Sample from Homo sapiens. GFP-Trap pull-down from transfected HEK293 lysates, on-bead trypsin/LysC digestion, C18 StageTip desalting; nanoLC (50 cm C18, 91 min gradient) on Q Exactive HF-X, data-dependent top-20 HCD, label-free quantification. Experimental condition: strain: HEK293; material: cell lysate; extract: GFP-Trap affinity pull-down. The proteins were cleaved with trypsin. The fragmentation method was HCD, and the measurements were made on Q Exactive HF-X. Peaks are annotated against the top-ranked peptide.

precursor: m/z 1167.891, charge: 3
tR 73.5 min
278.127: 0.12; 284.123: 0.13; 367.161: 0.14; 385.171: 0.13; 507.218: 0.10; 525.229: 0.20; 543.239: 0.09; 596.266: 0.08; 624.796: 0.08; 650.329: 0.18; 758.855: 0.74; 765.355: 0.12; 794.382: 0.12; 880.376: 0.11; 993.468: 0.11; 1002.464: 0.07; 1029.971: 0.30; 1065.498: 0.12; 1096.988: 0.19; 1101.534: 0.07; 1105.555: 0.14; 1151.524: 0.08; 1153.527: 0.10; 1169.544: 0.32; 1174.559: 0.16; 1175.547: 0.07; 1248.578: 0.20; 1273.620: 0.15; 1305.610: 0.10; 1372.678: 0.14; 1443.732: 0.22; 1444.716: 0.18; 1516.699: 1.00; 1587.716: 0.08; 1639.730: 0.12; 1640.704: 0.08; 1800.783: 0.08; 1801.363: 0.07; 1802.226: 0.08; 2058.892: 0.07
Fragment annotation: 278.127 (y2 +CR); 650.329 (y6); 765.355 (y7 +D); 880.376 (y8 +D); 993.468 (y9 +L); 1151.524 (y11 +GT); 1248.578 (y12 +P); 624.796 (y12²⁺); 1305.610 (y13 +G); 1516.699 (y16 +PGG); 758.855 (y16²⁺); 794.382 (y17²⁺ +A); 1029.971 (y22²⁺); 1065.498 (y23²⁺ +A); 1174.559 (b13); 1273.620 (b14 +V); 1372.678 (b15 +V); 1443.732 (b16 +A); 284.123 (internal PEG); 385.171 (internal PEGT); 543.239 (internal PEGTSA)
Possible identities:
* LASPSGSTSSGLEVVAPEGTSAPGGGPGTLDDSATICR 0.90
Formula: C144H237N41O58S; Intensity explained: 66%; Cleavages seen: 14 of 37; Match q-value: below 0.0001; From protein: Transcription intermediary factor 1-beta (TRIM28, Q13263); Position in protein: 592-629; Organism: Homo sapiens; Order not shown by the fragments: L1-E13, P17-S21, P23-G25, G28-T29, S33-I36, C37-R38